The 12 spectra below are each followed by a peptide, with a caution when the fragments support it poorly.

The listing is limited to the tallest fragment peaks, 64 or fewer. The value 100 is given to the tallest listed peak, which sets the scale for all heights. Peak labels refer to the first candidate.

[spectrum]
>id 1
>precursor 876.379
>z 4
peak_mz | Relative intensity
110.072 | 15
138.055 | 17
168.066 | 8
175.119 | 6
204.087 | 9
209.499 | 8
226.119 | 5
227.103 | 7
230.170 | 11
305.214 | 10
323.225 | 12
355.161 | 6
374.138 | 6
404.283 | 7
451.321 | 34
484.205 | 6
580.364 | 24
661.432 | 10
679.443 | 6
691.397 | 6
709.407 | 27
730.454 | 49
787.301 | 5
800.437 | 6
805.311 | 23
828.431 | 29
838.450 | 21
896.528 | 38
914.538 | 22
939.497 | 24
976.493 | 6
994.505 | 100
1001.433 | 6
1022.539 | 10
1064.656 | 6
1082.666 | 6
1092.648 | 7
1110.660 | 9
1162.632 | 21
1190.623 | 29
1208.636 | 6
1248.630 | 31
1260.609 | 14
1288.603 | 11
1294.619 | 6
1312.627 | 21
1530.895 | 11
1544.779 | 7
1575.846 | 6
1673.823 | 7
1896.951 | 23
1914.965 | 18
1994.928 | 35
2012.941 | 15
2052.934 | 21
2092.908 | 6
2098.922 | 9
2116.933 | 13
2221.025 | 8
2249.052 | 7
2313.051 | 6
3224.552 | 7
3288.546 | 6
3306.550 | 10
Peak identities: 110.07 (imm(H)), 226.12 (internal-PQ), 227.10 (internal-PE), 305.21 (whole tag), 355.16 (internal-PQE), 374.14 (internal-PEM[Oxidation]), 404.28 (b1), 451.32 (y1), 484.21 (internal-PQEE), 580.36 (y2), 661.43 (b3), 691.40 (y3-H2O), 709.41 (y3), 730.45 (b4-H3PO4), 800.44 (a4), 828.43 (b4), 838.45 (y4), 939.50 (y5), 994.51 (b6-H3PO4), 1022.54 (y6-CH4SO), 1190.62 (b8-H3PO4), 1248.63 (y8-CH4SO), 1260.61 (a8), 1288.60 (b8), 1294.62 (y8-H2O), 1312.63 (y8), 1544.78 (b11-H3PO4), 1673.82 (b12-H3PO4), 2092.91 (b15-H3PO4), 2116.93 (y15-H3PO4), 2313.05 (y17-H3PO4)
Likeliest peptide: [TMTpro]-VTRS[Phospho]PS[Phospho]PVPQEEHS[Phospho]DPEM[Oxidation]TEEEK[TMTpro] (prob. 80%); else [TMTpro]-VTRS[Phospho]PS[Phospho]PVPQEEHS[Phospho]DP[Oxidation]EMTEEEK[TMTpro] (prob. 15%)
Localization is not certain.
Organism: Homo sapiens

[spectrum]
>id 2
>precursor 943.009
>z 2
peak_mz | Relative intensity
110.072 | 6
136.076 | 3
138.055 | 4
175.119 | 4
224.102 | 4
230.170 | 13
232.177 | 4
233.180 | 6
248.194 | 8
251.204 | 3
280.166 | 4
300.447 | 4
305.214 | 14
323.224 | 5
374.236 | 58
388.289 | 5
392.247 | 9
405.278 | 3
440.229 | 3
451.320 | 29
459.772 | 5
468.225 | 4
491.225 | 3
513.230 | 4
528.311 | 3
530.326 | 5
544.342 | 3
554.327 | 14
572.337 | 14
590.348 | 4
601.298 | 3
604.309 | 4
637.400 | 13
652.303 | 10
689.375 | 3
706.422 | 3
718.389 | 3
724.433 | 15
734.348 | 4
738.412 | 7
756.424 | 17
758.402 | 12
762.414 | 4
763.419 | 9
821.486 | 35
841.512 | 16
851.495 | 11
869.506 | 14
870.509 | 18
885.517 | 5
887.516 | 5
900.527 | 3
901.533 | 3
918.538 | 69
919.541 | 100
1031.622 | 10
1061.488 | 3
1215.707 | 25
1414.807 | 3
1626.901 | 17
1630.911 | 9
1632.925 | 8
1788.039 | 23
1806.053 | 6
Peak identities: 305.21 (whole tag), 451.32 (y1), 459.77 (y5 2+), 468.23 (internal-PPSW), 572.34 (b3-H3PO4), 637.40 (y2), 652.30 (b3-H2O), 706.42 (y3-H2O), 724.43 (y3), 756.42 (b5-H3PO4), 821.49 (y4), 869.51 (b6-H3PO4), 900.53 (y5-H2O), 901.53 (y5-H2O M+1), 918.54 (y5), 1031.62 (y6), 1215.71 (y8)
Likeliest peptide: [TMTpro]-S[Phospho]PTPSLPPSWK[TMTpro] (prob. 50%); else [TMTpro]-SPT[Phospho]PSLPPSWK[TMTpro] (prob. 45%)
Localization is not certain.
Organism: Homo sapiens

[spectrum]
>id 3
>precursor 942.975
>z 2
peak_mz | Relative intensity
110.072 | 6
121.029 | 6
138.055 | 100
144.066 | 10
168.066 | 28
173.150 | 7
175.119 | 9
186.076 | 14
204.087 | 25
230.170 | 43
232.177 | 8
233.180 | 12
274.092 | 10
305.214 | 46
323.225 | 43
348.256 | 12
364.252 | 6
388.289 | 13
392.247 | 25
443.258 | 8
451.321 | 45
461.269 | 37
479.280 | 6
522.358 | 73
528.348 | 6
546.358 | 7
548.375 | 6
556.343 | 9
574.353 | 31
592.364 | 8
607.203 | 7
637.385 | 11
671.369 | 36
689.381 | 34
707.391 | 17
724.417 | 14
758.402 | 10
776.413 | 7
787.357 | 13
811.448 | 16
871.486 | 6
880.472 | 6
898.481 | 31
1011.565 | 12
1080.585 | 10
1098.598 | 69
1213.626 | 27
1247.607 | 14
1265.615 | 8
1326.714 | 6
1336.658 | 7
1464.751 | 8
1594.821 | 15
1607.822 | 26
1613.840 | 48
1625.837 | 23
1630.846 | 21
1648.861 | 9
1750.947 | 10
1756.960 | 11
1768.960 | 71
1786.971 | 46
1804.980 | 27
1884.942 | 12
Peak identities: 305.21 (whole tag), 364.25 (a1), 392.25 (b1), 451.32 (y1), 461.27 (b2-H2O), 479.28 (b2), 522.36 (y2), 574.35 (b3-H2O), 592.36 (b3), 637.39 (y3), 689.38 (b4-H2O), 707.39 (b4), 724.42 (y4), 776.41 (b5-H3PO4), 811.45 (y5), 880.47 (y6-H2O), 898.48 (y6), 1011.57 (y7), 1080.59 (y8-H3PO4), 1265.62 (b10-H3PO4), 1336.66 (b11-H3PO4), 1884.94 (p)
Likeliest peptide: [TMTpro]-SSLN[Deamidated]S[Phospho]ISSSDAK[TMTpro] (prob. 90%)
Theoretical neutral mass: 1883.9374 Da
Organism: Homo sapiens

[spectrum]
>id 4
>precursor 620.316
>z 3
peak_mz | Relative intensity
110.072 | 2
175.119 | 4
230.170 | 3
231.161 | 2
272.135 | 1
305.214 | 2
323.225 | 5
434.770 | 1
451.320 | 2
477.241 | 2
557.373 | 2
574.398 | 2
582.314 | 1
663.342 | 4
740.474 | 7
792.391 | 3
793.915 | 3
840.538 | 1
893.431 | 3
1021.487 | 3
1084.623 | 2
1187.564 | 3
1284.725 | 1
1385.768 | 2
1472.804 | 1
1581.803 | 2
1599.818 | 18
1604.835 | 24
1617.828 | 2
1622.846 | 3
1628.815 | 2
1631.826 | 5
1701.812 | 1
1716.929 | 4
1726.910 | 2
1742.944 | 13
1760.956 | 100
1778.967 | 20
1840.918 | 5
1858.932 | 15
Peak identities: 175.12 (y1), 231.16 (b1 2+), 272.14 (y2-NH3), 305.21 (whole tag), 434.77 (b5-H3PO4 2+), 477.24 (y4), 557.37 (b2-NH3), 574.40 (b2), 663.34 (y6), 740.47 (b4-H3PO4), 792.39 (y7), 893.43 (y8), 1021.49 (y9), 1187.56 (y11-H3PO4), 1284.73 (b9-H3PO4), 1385.77 (b10-H3PO4), 1472.80 (b11-H3PO4), 1858.93 (p)
Likeliest peptide: [TMTpro]-RLPS[Phospho]QTESVTSNR (prob. 99%)
Theoretical neutral mass: 1857.9270 Da
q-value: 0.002
Organism: Homo sapiens

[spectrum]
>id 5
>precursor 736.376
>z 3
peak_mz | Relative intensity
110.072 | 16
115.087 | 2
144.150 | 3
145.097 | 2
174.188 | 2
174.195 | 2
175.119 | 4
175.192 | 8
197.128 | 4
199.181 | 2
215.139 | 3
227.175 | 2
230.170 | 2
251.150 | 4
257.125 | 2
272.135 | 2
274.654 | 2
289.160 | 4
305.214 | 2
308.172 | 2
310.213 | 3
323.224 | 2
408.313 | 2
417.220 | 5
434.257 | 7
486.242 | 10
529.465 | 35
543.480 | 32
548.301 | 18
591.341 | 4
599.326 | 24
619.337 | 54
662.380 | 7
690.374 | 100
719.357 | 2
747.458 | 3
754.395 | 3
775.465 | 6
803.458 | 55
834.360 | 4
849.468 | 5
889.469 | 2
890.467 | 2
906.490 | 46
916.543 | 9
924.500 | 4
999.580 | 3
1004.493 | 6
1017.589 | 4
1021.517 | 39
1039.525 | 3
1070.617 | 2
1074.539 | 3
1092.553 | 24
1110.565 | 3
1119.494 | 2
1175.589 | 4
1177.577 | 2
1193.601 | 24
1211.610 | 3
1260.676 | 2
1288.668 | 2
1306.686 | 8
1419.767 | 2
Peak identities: 110.07 (imm(H)), 175.12 (y1), 197.13 (internal-LT-H2O), 199.18 (internal-LL-CO), 215.14 (internal-LT), 227.18 (internal-LL), 251.15 (internal-LH), 257.13 (internal-NAA), 272.14 (y2-NH3), 289.16 (y2), 305.21 (whole tag), 308.17 (internal-GLH), 417.22 (y3), 434.26 (b1), 486.24 (y4-H3PO4), 548.30 (b2), 591.34 (a3), 599.33 (y5-H3PO4), 619.34 (b3), 662.38 (a4), 690.37 (b4), 775.47 (a5), 803.46 (b5), 834.36 (y6), 849.47 (y7-H3PO4), 906.49 (y8-H3PO4), 916.54 (b6), 999.58 (b7-H2O), 1017.59 (b7), 1021.52 (y9-H3PO4), 1070.62 (b8-H2O), 1092.55 (y10-H3PO4), 1119.49 (y9), 1193.60 (y11-H3PO4), 1260.68 (b10), 1306.69 (y12-H3PO4), 1419.77 (y13-H3PO4)
Likeliest peptide: [TMTpro]-ENAALLTAN[Deamidated]GLHLS[Phospho]QNR (prob. 90%)
Theoretical neutral mass: 2206.1068 Da
Organism: Homo sapiens

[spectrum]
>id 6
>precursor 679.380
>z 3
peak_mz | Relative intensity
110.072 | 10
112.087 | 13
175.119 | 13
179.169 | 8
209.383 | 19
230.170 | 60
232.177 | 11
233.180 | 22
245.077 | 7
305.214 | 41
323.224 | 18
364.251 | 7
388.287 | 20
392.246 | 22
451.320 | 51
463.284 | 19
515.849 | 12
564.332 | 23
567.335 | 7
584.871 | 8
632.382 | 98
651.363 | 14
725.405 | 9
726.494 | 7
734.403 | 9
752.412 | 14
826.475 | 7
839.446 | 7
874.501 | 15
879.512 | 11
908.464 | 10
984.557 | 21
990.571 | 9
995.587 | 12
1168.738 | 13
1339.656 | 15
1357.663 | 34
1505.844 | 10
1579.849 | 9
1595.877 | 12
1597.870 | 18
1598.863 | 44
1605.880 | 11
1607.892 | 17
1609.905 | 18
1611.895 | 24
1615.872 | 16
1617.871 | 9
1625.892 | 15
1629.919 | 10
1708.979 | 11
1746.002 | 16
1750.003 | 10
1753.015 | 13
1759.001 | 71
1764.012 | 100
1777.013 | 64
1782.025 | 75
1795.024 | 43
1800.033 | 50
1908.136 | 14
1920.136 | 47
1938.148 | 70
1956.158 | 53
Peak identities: 305.21 (whole tag), 364.25 (a1), 392.25 (b1), 451.32 (y1), 463.28 (b2), 515.85 (y3 2+), 564.33 (b3), 651.36 (b4), 734.40 (b5-H2O), 752.41 (b5), 839.45 (b6), 908.46 (b7-H3PO4)
Likeliest peptide: [TMTpro]-SATSTSS[Phospho]FK[TMTpro]K[TMTpro] (prob. 85%); else [TMTpro]-SATSTS[Phospho]SFK[TMTpro]K[TMTpro] (prob. 5%)
Localization is not certain.
Theoretical neutral mass: 2035.1173 Da
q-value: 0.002
Organism: Homo sapiens

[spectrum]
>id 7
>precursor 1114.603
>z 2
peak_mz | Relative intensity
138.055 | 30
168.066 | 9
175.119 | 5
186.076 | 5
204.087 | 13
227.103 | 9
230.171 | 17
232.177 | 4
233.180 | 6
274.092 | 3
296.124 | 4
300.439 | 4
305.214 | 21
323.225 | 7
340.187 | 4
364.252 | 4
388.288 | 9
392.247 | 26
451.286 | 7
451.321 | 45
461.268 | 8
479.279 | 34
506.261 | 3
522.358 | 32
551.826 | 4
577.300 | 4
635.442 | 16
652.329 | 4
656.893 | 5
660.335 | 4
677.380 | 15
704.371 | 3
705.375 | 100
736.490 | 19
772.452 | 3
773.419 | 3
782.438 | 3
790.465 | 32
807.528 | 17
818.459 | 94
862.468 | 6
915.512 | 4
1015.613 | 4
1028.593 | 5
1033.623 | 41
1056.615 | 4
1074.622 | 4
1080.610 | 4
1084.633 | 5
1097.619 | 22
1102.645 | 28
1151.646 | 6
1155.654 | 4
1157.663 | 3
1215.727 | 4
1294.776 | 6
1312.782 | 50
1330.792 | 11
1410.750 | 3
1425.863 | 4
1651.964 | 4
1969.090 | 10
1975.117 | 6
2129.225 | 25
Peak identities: 227.10 (internal-PE), 305.21 (whole tag), 340.19 (internal-PEI), 364.25 (a1), 392.25 (b1), 451.29 (a2), 451.32 (y1), 461.27 (b2-H2O), 479.28 (b2), 522.36 (y2), 551.83 (y8-H3PO4 2+), 635.44 (y3), 656.89 (y10-H3PO4 2+), 677.38 (a4), 705.38 (b4), 736.49 (y4), 790.47 (a5), 807.53 (y5), 818.46 (b5), 915.51 (b6), 1015.61 (y7-H2O), 1028.59 (b7), 1033.62 (y7), 1097.62 (b8-H3PO4), 1102.65 (y8-H3PO4), 1215.73 (y9-H3PO4), 1312.78 (y10-H3PO4), 1410.75 (y10), 1425.86 (y11-H3PO4), 1651.96 (y13-H3PO4)
Likeliest peptide: [TMTpro]-SSPEIPLS[Phospho]PEATLAK[TMTpro] (prob. 99%)
Theoretical neutral mass: 2227.1998 Da
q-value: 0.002
Organism: Homo sapiens

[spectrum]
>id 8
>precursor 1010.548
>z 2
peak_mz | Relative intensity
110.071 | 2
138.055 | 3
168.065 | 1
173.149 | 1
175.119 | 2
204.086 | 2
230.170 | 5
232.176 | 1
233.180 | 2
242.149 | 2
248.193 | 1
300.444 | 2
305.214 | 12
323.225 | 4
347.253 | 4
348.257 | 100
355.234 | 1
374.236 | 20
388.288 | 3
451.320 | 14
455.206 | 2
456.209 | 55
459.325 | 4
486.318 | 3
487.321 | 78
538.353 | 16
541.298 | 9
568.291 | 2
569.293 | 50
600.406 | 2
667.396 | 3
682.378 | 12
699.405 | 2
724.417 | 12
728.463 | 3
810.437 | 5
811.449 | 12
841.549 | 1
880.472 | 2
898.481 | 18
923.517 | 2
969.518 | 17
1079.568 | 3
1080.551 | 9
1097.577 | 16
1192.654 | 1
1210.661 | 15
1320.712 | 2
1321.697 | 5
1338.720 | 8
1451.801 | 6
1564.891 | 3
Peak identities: 110.07 (imm(H)), 305.21 (whole tag), 451.32 (y1), 810.44 (b4), 923.52 (b5), 969.52 (y5), 1079.57 (y6-H2O), 1080.55 (y6-NH3), 1097.58 (y6), 1192.65 (y7-H2O), 1210.66 (y7)
Likeliest peptide: [TMTpro]-SDRFIQTLS[Phospho]HK[TMTpro] (prob. 15%); else [TMTpro]-PSYTGLSSSSARFLSR (prob. 10%); else [TMTpro]-SDRFIQT[Phospho]LSHK[TMTpro] (prob. 10%)

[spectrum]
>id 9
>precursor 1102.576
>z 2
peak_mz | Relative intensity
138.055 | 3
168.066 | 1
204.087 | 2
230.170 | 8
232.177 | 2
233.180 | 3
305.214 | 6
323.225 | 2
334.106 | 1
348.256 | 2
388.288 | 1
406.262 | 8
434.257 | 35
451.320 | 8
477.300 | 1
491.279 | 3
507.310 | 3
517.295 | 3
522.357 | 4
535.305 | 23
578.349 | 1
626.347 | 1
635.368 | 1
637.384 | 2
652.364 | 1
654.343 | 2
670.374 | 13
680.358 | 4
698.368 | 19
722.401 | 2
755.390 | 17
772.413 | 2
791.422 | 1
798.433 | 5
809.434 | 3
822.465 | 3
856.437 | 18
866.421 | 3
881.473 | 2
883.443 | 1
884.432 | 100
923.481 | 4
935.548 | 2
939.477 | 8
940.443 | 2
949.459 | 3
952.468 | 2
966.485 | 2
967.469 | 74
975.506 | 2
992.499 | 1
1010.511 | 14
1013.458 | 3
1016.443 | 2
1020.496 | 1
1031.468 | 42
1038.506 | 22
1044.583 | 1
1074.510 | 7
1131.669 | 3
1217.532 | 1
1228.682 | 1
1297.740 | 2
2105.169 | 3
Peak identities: 305.21 (whole tag), 406.26 (b1), 451.32 (y1), 477.30 (b2), 578.35 (b3), 635.37 (b4), 637.38 (y3), 698.37 (y10 2+), 722.40 (b5), 791.42 (b6-H2O), 809.43 (b6), 822.47 (y5), 935.55 (y6), 975.51 (b8-H3PO4), 1131.67 (y8), 1297.74 (y10-H3PO4)
Likeliest peptide: [TMTpro]-TATGSSPS[Phospho]PVLGQGEK[TMTpro] (prob. 90%)
Theoretical neutral mass: 2203.1383 Da
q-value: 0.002
Organism: Homo sapiens

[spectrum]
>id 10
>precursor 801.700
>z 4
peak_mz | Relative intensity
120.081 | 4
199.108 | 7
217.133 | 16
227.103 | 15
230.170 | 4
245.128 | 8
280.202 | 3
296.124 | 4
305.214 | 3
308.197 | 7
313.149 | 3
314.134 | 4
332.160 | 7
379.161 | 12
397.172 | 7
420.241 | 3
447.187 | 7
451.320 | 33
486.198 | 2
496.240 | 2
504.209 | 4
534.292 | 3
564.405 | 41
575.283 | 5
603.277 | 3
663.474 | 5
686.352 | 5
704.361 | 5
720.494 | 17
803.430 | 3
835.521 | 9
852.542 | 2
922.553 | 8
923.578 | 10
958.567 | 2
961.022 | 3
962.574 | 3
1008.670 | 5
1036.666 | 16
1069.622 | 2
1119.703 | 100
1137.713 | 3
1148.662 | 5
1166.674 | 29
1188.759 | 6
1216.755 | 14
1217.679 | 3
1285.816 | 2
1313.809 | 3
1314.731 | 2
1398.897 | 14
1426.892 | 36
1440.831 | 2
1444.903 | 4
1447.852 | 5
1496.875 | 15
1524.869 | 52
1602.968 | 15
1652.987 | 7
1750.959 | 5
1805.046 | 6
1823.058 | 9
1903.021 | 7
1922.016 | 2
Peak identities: 120.08 (imm(F)), 199.11 (internal-PE-CO), 217.13 (internal-PF-CO), 227.10 (internal-PE), 245.13 (internal-PF), 296.12 (internal-PES-H2O), 305.21 (whole tag), 308.20 (internal-PPL), 314.13 (internal-PES), 332.16 (internal-PFS), 420.24 (b1), 447.19 (internal-PFSN[Deamidated]), 451.32 (y1), 504.21 (internal-PFSN[Deamidated]G), 534.29 (internal-PPLPE), 564.41 (y2), 603.28 (internal-PFSN[Deamidated]GV), 663.47 (y3), 720.49 (y4), 835.52 (y5), 852.54 (b2), 922.55 (y6), 923.58 (b3), 961.02 (b12-H2O 2+), 1008.67 (a4), 1036.67 (b4), 1069.62 (y7), 1119.70 (b5-H3PO4), 1148.66 (y8-H2O), 1166.67 (y8), 1216.76 (b6-H3PO4), 1217.68 (b5), 1313.81 (b7-H3PO4), 1314.73 (b6), 1426.89 (b8-H3PO4), 1496.88 (a8), 1524.87 (b8), 1652.99 (b10-H3PO4), 1750.96 (b10), 1922.02 (b12-NH3)
Likeliest peptide: [TMTpro]-DK[TMTpro]AIT[Phospho]PPLPESTVPFSN[Deamidated]GVLK[TMTpro] (prob. 90%)
Theoretical neutral mass: 3202.7712 Da
Organism: Homo sapiens

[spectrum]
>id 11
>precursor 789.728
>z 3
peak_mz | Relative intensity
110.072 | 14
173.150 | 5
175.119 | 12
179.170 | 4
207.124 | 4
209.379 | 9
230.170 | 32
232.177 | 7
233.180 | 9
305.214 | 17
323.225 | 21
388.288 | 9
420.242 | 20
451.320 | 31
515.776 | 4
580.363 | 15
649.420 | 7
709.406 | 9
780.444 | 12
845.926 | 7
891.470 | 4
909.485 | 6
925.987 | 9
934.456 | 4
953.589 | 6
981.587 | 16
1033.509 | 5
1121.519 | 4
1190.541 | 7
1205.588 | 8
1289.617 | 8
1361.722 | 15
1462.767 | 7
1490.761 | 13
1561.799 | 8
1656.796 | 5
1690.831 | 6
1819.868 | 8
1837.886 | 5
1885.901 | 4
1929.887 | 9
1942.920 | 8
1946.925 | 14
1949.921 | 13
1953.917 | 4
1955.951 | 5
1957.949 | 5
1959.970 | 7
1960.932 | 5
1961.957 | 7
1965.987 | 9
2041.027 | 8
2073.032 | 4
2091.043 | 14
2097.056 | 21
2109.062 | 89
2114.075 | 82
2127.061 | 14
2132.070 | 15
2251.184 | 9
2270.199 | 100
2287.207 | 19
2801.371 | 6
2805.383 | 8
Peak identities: 175.12 (y1), 305.21 (whole tag), 420.24 (b1), 845.93 (b14 2+), 1490.76 (b12), 1561.80 (b13), 1690.83 (b14), 1929.89 (y18-NH3), 1946.93 (y18)
Likeliest peptide: [TMTpro]-DGRALEAAESEGAETPRM[Oxidation]R picked at isotope +1 (prob. 30%)

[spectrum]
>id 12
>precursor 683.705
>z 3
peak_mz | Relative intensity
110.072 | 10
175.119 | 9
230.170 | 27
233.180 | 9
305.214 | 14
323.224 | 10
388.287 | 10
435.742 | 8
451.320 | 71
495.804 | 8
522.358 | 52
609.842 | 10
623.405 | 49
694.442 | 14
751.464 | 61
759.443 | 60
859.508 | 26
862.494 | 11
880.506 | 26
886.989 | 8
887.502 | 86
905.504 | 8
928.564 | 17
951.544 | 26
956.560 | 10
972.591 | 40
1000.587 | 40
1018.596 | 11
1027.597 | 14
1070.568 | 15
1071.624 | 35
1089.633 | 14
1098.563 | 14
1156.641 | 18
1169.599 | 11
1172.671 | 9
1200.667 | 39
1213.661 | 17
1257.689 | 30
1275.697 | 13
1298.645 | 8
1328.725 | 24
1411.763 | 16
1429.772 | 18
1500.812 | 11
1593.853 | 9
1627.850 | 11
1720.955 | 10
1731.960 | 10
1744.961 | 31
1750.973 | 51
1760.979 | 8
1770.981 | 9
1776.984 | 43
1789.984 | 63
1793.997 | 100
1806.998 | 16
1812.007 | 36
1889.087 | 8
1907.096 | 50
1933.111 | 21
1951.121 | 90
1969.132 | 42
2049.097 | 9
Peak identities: 305.21 (whole tag), 451.32 (y1), 522.36 (y2), 759.44 (y11-H3PO4 2+), 1071.62 (y6), 1429.77 (b10-H3PO4), 1500.81 (b11-H3PO4), 2049.10 (p)
Likeliest peptide: [TMTpro]-EVMEQGRVT[Phospho]IAK[TMTpro] (prob. 45%)

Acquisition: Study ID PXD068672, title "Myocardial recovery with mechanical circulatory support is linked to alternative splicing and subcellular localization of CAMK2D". The sample is from Homo sapiens. Proteolysis: trypsin. The instrument in this experiment was Q Exactive HF-X. Fragments with a clear isotope pattern were recalculated as singly charged ions.